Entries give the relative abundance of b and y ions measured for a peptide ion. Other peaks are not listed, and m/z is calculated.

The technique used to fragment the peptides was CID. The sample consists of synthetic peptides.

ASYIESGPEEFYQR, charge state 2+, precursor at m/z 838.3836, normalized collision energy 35
303.178,5.5 y2
322.140,7.1 b3
435.224,11.6 b4
466.241,22.8 y3
484.727,1.1 y7++
513.238,0.7 y8++
556.754,2.3 y9++
564.266,19.0 b5
613.309,36.6 y4
621.275,4.6 y10++
651.298,16.8 b6
677.817,23.4 y11++
708.320,18.7 b7
742.352,14.5 y5
759.349,28.5 y12++
802.865,4.1 y13++
805.373,1.5 b8
871.394,1.8 y6
934.415,7.6 b9
968.447,78.3 y7
1025.469,94.6 y8
1063.458,19.9 b10
1112.501,100.0 y9
1210.526,15.7 b11
1241.543,65.5 y10
1354.627,7.5 y11
1373.590,7.7 b12
1501.648,8.6 b13
1517.691,0.4 y12
1604.723,0.1 y13

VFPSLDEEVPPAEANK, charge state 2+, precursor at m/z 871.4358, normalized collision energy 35
247.144,0.2 b2
261.156,0.3 y2
332.193,1.2 y3
344.197,0.3 b3
413.227,3.8 y8++
431.229,0.4 b4
461.235,3.3 y4
477.748,0.1 y9++
532.273,0.3 y5
542.269,1.2 y10++
544.313,1.5 b5
629.325,2.6 y6
656.325,0.3 y12++
659.340,1.8 b6
699.841,0.2 y13++
726.378,100.0 y7
788.383,2.1 b7
825.446,8.5 y8
917.425,5.6 b8
954.489,4.0 y9
1016.494,63.2 b9
1083.532,4.4 y10
1113.546,1.9 b10
1198.559,7.7 y11
1210.599,0.2 b11
1281.636,3.4 b12
1311.643,1.4 y12
1398.675,0.9 y13
1410.679,2.6 b13
1481.716,1.2 b14
1495.728,3.4 y14
1595.759,0.7 b15

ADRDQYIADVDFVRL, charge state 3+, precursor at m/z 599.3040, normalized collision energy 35
187.071,2.0 b2
194.139,0.1 y3++
267.674,0.5 y4++
288.203,14.9 y2
325.187,1.1 y5++
343.172,1.2 b3
374.721,5.0 y6++
387.271,18.5 y3
431.706,37.7 b7++
432.235,37.7 y7++
458.199,3.4 b4
467.225,33.9 b8++
467.753,33.9 y8++
524.738,69.5 b9++
534.340,49.8 y4
574.273,53.4 b10++
586.258,3.3 b5
605.827,0.3 y10++
631.786,24.8 b11++
649.367,100.0 y5
669.856,1.0 y11++
705.320,27.2 b12++
727.370,1.5 y12++
748.435,16.4 y6
749.321,20.2 b6
754.854,33.4 b13++
805.420,1.6 y13++
832.905,65.4 b14++
862.405,16.9 b7
863.462,34.5 y7
933.442,7.4 b8
934.499,28.9 y8
1047.583,0.9 y9
1048.469,9.4 b9
1147.538,0.2 b10
1210.647,0.1 y10
1262.565,0.2 b11
1338.705,0.1 y11
1409.633,0.1 b12

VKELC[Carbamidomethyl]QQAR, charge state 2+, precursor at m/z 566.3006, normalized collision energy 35
175.119,2.3 y1
228.171,14.7 b2
246.156,3.8 y2
251.640,0.1 y4++
357.213,15.9 b3
374.215,5.8 y3
379.697,0.1 b6++
388.198,0.4 y6++
443.726,0.6 b7++
452.719,1.2 y7++
470.297,6.1 b4
479.245,0.2 b8++
502.273,12.4 y4
516.766,41.8 y8++
630.328,4.3 b5
662.304,35.7 y5
758.387,3.2 b6
775.388,45.9 y6
886.445,11.4 b7
904.431,100.0 y7
957.482,5.8 b8
1032.526,0.4 y8

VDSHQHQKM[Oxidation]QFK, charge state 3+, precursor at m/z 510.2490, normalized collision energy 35
215.103,18.5 b2
294.181,4.2 y2
349.189,2.1 y5++
413.218,26.1 y6++
422.240,8.6 y3
439.194,100.0 b4
481.747,44.6 y7++
545.777,13.7 y8++
567.252,14.5 b5
569.275,22.8 y4
614.306,18.9 y9++
657.822,68.0 y10++
691.817,17.3 b11++
697.370,15.3 y5
704.311,19.2 b6
715.336,59.9 y11++
832.370,2.8 b7

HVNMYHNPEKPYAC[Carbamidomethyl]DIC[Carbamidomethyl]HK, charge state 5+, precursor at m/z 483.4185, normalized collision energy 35
147.113,2.7 y1
176.092,0.2 b3++
186.434,1.7 y4+++
222.605,1.3 y3++
237.135,12.1 b2
261.452,9.0 b6+++
278.120,0.9 y6+++
279.147,50.3 y4++
284.172,6.3 y2
299.466,3.0 b7+++
323.144,3.3 b5++
331.817,5.1 b8+++
336.660,3.2 y5++
351.178,8.7 b3
356.153,1.0 y8+++
374.831,3.2 b9+++
388.504,70.7 y9+++
391.674,29.1 b6++
416.676,4.1 y6++
417.529,4.7 b10+++
431.202,8.7 y10+++
444.202,46.7 y3
448.695,73.5 b7++
449.880,11.6 b11+++
452.194,13.5 y7++
474.216,71.5 y11+++
497.222,7.1 b8++
504.235,9.0 b12+++
506.567,44.4 y12+++
527.914,11.8 b13+++
533.726,23.6 y8++
544.582,20.9 y13+++
557.286,59.6 y4
561.743,34.9 b9++
581.257,7.1 b14+++
582.252,68.9 y9++
590.268,52.5 y14+++
619.600,100.0 b15+++
625.790,20.9 b10++
644.622,7.7 y15+++
645.281,23.6 b5
646.300,15.9 y10++
657.294,6.7 b16+++
672.313,11.5 y5
674.317,4.8 b11++
688.303,11.5 y16+++
710.638,5.6 b17+++
710.821,5.6 y11++
726.317,4.7 y17+++
756.324,2.0 b18+++
759.340,8.1 y18+++
759.347,8.1 y12++
782.340,7.9 b6
791.367,3.1 b13++
832.344,2.5 y6
884.898,0.2 y14++
896.383,9.1 b7
903.381,4.8 y7
966.430,0.1 y15++
993.436,0.2 b8
1066.444,0.5 y8
1122.479,1.3 b9
1163.497,1.5 y9

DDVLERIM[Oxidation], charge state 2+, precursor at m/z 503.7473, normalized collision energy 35
166.053,8.5 y1
231.061,9.4 b2
279.137,13.6 y2
282.644,0.1 y4++
330.130,49.3 b3
339.186,2.3 y5++
388.720,15.7 y6++
421.224,1.1 b7++
435.238,28.5 y3
443.214,28.9 b4
446.234,1.3 y7++
564.281,82.7 y4
572.256,15.7 b5
677.365,100.0 y5
728.357,18.3 b6
776.433,15.5 y6
841.441,31.6 b7
891.460,0.1 y7

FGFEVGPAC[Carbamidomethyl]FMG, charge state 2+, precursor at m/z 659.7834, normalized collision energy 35
207.080,1.7 y2
352.166,3.4 b3
354.148,3.8 y3
481.208,25.4 b4
514.179,16.6 y4
580.277,71.8 b5
585.216,6.6 y5
637.298,37.2 b6
682.269,17.8 y6
734.351,1.5 b7
739.290,100.0 y7
805.388,19.6 b8
838.359,35.6 y8
965.419,11.2 b9
967.401,5.9 y9
1112.487,23.7 b10
1114.470,1.0 y10
1171.491,1.6 y11

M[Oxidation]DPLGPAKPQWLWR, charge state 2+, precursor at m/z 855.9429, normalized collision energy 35
263.070,0.2 b2
360.122,0.5 b3
361.198,0.9 y2
462.236,0.1 b9++
473.206,0.6 b4
474.282,0.7 y3
507.288,0.2 y7++
526.266,0.2 b10++
530.228,1.3 b5
542.806,0.1 y8++
591.333,1.5 y9++
619.305,0.1 b11++
619.843,2.7 y10++
627.281,0.3 b6
660.362,0.8 y4
676.385,0.6 y11++
698.318,1.6 b7
724.912,100.0 y12++
768.887,0.2 b13++
782.425,0.8 y13++
788.420,0.7 y5
826.413,3.4 b8
885.473,15.0 y6
923.466,0.1 b9
1013.568,1.9 y7
1051.524,0.2 b10
1084.605,0.5 y8
1181.658,5.0 y9
1237.603,0.2 b11
1238.679,4.1 y10
1350.688,0.5 b12
1351.763,0.6 y11
1448.816,0.4 y12
1536.767,0.5 b13
1563.843,0.1 y13

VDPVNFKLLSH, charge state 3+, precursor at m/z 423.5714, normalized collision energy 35
122.058,0.1 y2++
156.077,0.2 y1
215.103,10.4 b2
235.142,0.1 y4++
243.109,0.2 y2
299.190,0.1 y5++
312.155,0.1 b3
356.193,0.1 y3
372.724,0.1 y6++
400.719,0.1 b7++
411.224,0.2 b4
429.745,0.2 y7++
469.277,0.3 y4
479.279,0.7 y8++
513.803,0.1 b9++
525.267,5.7 b5
527.806,100.0 y9++
557.319,0.1 b10++
585.319,4.1 y10++
597.372,0.1 y5
672.335,0.1 b6
744.440,0.1 y6
800.430,0.1 b7
858.483,0.2 y7

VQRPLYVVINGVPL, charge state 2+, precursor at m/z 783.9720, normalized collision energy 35
228.134,0.3 b2
229.155,12.4 y2
328.223,0.2 y3
384.235,2.5 b3
385.245,0.6 y4
428.756,0.2 b7++
478.290,0.5 b8++
481.288,0.3 b4
499.287,0.8 y5
534.832,0.8 b9++
591.853,1.0 b10++
594.372,1.0 b5
612.372,3.2 y6
620.364,32.6 b11++
669.898,72.5 b12++
670.408,72.5 y12++
711.440,2.3 y7
718.425,2.1 b13++
757.436,2.8 b6
810.508,0.6 y8
856.504,5.3 b7
955.572,7.2 b8
973.572,0.5 y9
1068.656,7.8 b9
1086.656,0.1 y10
1182.699,2.9 b10
1183.708,1.9 y11
1239.721,2.0 b11
1338.789,100.0 b12
1339.810,33.3 y12
1435.842,0.1 b13
1467.868,0.1 y13

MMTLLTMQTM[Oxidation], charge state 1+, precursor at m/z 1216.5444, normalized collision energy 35
395.159,6.1 y3
477.220,3.9 b4
526.200,28.4 y4
590.304,7.4 b5
627.248,45.0 y5
691.352,42.4 b6
740.332,34.3 y6
822.392,31.2 b7
853.416,10.0 y7
950.451,58.3 b8
954.463,9.9 y8
1051.498,100.0 b9
1085.504,1.3 y9

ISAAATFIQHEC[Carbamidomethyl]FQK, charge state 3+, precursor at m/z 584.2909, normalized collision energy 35
201.123,33.9 b2
272.160,6.6 b3
275.171,0.5 y2
291.639,0.3 y4++
343.198,12.3 b4
356.160,0.2 y5++
414.235,6.7 b5
422.240,1.1 y3
424.690,4.4 y6++
488.719,2.9 y7++
515.282,2.6 b6
545.261,13.0 y8++
662.351,2.3 b7
665.316,0.4 b12++
669.319,100.0 y10++
711.313,2.8 y5
738.851,1.3 b13++
802.880,3.8 b14++
848.372,4.0 y6
903.493,0.7 b9
976.431,2.0 y7
1040.552,0.1 b10
1089.515,1.1 y8
1169.595,0.1 b11
1236.583,0.5 y9
1329.626,0.1 b12
1337.631,0.1 y10
1476.694,0.1 b13

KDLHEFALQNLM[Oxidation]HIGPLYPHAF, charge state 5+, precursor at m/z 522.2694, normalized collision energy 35
166.086,1.1 y1
236.121,4.9 y4++
237.123,0.5 y2
244.129,0.3 b2
247.640,0.1 b4++
257.466,0.1 b6+++
281.145,0.1 b7+++
312.161,0.3 b5++
317.653,5.7 y5++
318.840,0.6 b8+++
357.213,0.8 b3
361.526,2.5 b9+++
374.182,1.8 y3
374.195,1.8 y6++
384.538,0.8 y10+++
399.540,2.2 b10+++
421.214,1.7 b7++
422.721,1.6 y7++
433.550,0.2 y11+++
437.235,3.5 b11+++
451.232,1.0 y8++
471.235,67.0 y4
471.245,67.0 y12+++
477.756,3.4 b8++
486.247,3.1 b12+++
494.272,2.0 b4
507.774,2.4 y9++
509.259,0.7 y13+++
541.785,2.3 b9++
551.945,0.5 y14+++
569.628,1.6 b14+++
576.303,0.7 y10++
598.807,7.5 b10++
613.319,0.4 y16+++
620.986,5.7 b16+++
623.315,0.3 b5
634.298,15.0 y5
649.821,100.0 y11++
655.349,2.2 b11++
662.342,0.8 y17+++
705.356,0.5 y18+++
706.363,2.9 y12++
728.866,0.4 b12++
745.386,0.1 b19+++
747.382,1.5 y6
763.385,6.8 y13++
770.383,0.1 b6
797.396,0.6 b13++
814.751,0.1 b21+++
827.414,0.2 y14++
841.420,0.2 b7
844.435,0.2 y7
853.938,2.3 b14++
882.448,9.1 b15++
883.956,3.3 y15++
901.457,0.1 y8
930.975,0.4 b16++
954.504,0.2 b8
987.517,1.7 b17++
993.009,0.1 y17++
1014.541,0.1 y9
1082.563,0.1 b9
1151.600,0.1 y10
1182.602,0.1 y20++
1196.606,0.1 b10